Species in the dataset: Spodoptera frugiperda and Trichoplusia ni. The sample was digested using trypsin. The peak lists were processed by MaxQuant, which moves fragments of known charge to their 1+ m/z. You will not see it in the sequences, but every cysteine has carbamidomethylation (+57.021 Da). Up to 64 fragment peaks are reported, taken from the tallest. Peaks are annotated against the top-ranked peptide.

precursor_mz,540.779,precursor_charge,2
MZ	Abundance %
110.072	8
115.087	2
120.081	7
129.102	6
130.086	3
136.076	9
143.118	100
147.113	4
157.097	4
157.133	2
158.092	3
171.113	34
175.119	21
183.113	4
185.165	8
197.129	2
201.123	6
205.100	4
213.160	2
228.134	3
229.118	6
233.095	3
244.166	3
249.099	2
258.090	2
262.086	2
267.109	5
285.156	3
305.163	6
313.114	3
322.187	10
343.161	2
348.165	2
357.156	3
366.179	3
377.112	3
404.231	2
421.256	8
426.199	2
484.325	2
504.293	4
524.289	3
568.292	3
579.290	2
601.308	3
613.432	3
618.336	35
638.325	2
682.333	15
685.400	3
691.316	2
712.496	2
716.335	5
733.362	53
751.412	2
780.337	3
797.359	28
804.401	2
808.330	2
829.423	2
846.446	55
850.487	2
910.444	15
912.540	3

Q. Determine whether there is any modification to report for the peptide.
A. Yes, oxidation on M6.

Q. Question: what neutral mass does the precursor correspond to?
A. 1079.543 Da, i.e. (m/z − 1.00728) × 2.

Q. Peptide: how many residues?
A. Number of residues: 9.

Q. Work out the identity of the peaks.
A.
a2: 143.118
y7-CH4SO: 846.446
y6-CH4SO: 733.362
y5-CH4SO: 618.336
b2: 171.113
y6: 797.359
y1: 175.119
y5: 682.333
y7: 910.444
y2: 322.187
int. VI-CO: 185.165
y3: 421.256
Imm-F: 120.081
y2-NH3: 305.163
int. ID-CO: 201.123
int. ID: 229.118
y4-CH4SO: 504.293
y1-NH3: 158.092
y4: 568.292
y6-NH3: 780.337
int. DNM[+15.9949]: 377.112
int. IDN: 343.161
int. VI: 213.160
y3-NH3: 404.231
int. NM[+15.9949]: 262.086

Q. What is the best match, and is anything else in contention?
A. AVIDNM[+15.9949]VFR
Match confidence: secure